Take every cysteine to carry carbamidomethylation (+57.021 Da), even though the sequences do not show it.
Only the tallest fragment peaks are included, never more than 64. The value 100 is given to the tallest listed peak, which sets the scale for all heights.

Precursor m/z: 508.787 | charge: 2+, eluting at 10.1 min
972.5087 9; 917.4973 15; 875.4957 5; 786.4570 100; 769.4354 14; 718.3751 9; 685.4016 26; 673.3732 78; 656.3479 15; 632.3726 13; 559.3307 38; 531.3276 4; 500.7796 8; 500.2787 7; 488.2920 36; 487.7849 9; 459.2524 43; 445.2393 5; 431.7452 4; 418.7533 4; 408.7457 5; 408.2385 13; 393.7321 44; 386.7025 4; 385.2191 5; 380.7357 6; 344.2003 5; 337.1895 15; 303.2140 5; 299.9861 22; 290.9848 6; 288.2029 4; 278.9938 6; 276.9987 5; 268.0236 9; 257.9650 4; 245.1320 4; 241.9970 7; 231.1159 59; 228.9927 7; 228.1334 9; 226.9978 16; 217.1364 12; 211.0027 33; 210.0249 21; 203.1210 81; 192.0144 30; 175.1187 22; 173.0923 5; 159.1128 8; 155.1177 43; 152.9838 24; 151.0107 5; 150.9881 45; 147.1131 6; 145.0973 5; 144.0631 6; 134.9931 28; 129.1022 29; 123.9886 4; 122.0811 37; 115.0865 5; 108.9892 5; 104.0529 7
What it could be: {"VMLNAGQKR": 0.99}
Modifications: none
Chemical formula: C42H77N15O12S
Theoretical neutral mass: 1015.5597 Da
Share of listed intensity explained: 53%
Cleavages seen: 7 of 8
From protein: Tensin-1 (TNS1, Q9HBL0)
Protein positions: 1831-1839
Protein's organism: Homo sapiens
Residues whose order the peaks leave open: G6-Q7
Marked peaks: 175.1187 -> y_1, 303.2140 -> y_2, 488.2920 -> y_4, 559.3307 -> y_5, 673.3732 -> y_6, 337.1895 -> y_6^2+, 786.4570 -> y_7, 393.7321 -> y_7^2+, 917.4973 -> y_8, 459.2524 -> y_8^2+, 231.1159 -> b_2, 344.2003 -> b_3, 656.3479 -> y_6-NH3, 769.4354 -> y_7-NH3, 385.2191 -> y_7-NH3^2+, 203.1210 -> a_2, 500.2787 -> precursor-NH3^2+, 217.1364 -> int ML-CO, 228.1334 -> int LN, 245.1320 -> int ML, 104.0529 -> imm M, 500.7796 -> precursor-NH3^2+ isotope

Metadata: The sample material stems from Homo sapiens. Sample details: run type: fraction series; material: ureter tissue; clinical group: healthy; extract: whole tissue protein extract, OFFGel isoelectric focusing prefractionation, tryptic digest; method: Q Exactive, 120 min reversed-phase gradient, DDA; fraction: OFFGel fraction 9. Proteins were proteolysed with trypsin. Precursors were fragmented using HCD.